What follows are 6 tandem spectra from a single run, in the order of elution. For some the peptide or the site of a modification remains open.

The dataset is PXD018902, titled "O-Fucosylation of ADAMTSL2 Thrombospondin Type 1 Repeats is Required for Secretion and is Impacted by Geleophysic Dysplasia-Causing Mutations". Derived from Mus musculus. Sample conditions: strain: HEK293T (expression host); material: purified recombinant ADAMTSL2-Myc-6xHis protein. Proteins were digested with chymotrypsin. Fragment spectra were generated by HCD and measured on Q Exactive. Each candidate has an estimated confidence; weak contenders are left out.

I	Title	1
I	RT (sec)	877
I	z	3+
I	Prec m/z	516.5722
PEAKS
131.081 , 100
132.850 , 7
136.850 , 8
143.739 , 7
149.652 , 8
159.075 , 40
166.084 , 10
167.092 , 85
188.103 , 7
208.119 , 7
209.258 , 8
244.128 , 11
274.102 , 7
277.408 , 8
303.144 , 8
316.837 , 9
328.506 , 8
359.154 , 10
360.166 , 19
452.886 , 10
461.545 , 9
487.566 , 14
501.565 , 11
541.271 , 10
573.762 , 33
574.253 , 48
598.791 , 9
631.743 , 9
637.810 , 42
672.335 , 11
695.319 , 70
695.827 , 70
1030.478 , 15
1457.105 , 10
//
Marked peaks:
166.08  y1 +F
360.17  y2 +H(cam)
573.76  y9(2+)
637.81  y10(2+) +K
695.32  y11(2+) +D
159.08  b2 +SA
274.10  b3 +D
1030.48  b9
131.08  a2
244.13  int. DK
359.15  int. DKD
695.83  y11(2+) 13C
What it could be:
* SADKDDREISAH(cam)F - 75%

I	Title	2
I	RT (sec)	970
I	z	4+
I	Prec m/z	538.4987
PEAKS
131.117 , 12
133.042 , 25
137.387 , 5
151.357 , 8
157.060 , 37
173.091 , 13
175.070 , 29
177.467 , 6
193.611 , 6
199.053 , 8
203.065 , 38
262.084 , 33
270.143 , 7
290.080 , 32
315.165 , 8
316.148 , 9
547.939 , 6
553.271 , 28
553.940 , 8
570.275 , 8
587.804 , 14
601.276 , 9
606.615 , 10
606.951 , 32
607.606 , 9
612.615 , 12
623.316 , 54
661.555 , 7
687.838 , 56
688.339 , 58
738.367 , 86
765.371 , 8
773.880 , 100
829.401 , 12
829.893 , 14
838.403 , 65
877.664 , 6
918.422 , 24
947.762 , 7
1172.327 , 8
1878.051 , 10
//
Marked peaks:
587.80  y9(2+)
623.32  y10(2+) +A
687.84  y11(2+) +E
738.37  y12(2+) +T
773.88  y13(2+) +A
838.40  y14(2+) +E
918.42  y15(2+) +C(cam)
612.62  y15(3+)
203.07  b2 +SD
316.15  b3 +L
262.08  y2-18
765.37  y13-17(2+)
829.40  y14-18(2+)
829.89  y14-17(2+)
175.07  a2
173.09  int. AT
290.08  int. C(cam)E
133.04  immonium C(cam)
688.34  y11(2+) 13C
What it could be:
* SDLC(cam)EATEAVRPEERKTC(cam) - 90%
Matched intensity: 74%; Peptide ends: one end was not made by the enzyme

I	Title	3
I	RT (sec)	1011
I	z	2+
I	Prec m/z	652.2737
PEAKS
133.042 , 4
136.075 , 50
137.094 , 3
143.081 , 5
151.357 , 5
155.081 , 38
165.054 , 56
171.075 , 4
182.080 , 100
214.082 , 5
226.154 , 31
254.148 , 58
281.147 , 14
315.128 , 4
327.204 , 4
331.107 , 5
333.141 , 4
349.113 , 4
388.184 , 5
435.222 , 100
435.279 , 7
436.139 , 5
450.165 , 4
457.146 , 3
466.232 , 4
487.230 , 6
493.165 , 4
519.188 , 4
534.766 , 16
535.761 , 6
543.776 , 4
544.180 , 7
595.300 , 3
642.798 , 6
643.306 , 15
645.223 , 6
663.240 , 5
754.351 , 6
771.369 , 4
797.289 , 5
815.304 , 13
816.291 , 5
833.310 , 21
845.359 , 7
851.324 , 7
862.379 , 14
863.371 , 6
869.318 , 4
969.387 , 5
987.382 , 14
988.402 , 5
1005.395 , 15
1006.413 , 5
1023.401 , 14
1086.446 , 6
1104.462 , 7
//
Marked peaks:
182.08  y1 +Y
281.15  y2 +V
435.22  y4 +PG
333.14  b4
493.17  b5 +C(cam)
869.32  b9
1023.40  b11 +PG
214.08  b3-18
315.13  b4-18
663.24  b7-18
851.32  b9-18
1005.40  b11-18
1104.46  b12-18
155.08  int. PG
254.15  int. PGV
331.11  int. STC(cam)-18
349.11  int. STC(cam)
450.17  int. TC(cam)ST
133.04  immonium C(cam)
136.08  immonium Y
What it could be:
* GSSTC(cam)STSTPGVY - 90%
Matched intensity: 58%

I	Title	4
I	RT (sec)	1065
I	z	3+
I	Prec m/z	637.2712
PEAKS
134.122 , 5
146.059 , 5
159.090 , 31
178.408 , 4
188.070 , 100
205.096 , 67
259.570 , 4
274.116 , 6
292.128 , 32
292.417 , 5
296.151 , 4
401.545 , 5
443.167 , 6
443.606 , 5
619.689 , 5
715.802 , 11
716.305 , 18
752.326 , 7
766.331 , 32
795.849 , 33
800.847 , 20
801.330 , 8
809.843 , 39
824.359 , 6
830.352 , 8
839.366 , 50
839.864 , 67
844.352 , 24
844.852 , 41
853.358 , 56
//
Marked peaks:
205.10  y1 +W
292.13  y2 +S
839.86  y13(2+)
715.80  b11(2+)
766.33  b12(2+) +T
809.84  b13(2+) +S
853.36  b14(2+) +S
274.12  y2-18
801.33  b13-17(2+)
844.35  b14-18(2+)
844.85  b14-17(2+)
159.09  immonium W
716.31  b11(2+) 13C
What it could be:
* C(cam)AGREC(cam)QPRWETSSW - 90%
Matched intensity: 61%

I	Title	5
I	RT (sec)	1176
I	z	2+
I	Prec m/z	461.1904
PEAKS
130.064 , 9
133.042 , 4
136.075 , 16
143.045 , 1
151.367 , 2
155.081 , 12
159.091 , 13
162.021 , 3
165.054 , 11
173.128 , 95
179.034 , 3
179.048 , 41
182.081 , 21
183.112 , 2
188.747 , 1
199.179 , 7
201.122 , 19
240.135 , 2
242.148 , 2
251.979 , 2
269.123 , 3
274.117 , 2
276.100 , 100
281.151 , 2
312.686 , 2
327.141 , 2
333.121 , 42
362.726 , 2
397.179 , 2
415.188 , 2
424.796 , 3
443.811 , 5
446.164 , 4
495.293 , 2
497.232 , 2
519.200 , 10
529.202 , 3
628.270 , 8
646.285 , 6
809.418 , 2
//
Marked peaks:
179.05  y1 +C(cam)
276.10  y2 +P
333.12  y3 +G
519.20  y4 +W
201.12  b2 +TV
646.29  b6
183.11  b2-18
628.27  b6-18
173.13  a2
155.08  int. GP
446.16  int. SDWG
133.04  immonium C(cam)
159.09  immonium W
What it could be:
* TVSDWGPC(cam) - 99%
Matched intensity: 76%; Peptide ends: one end was not made by the enzyme

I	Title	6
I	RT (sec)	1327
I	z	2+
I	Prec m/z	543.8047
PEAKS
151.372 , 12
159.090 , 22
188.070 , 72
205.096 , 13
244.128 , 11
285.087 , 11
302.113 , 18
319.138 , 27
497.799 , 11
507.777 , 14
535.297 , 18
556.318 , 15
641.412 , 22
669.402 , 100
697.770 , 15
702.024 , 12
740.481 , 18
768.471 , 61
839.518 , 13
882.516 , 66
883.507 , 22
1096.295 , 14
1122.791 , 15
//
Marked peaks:
205.10  y1 +W
319.14  y2 +N
556.32  b5
669.40  b6 +L
768.47  b7 +V
882.52  b8 +N
302.11  y2-17
641.41  a6
535.30  parent-17(2+)
159.09  immonium W
What it could be:
* (cam)-ARVTALVNW - 60%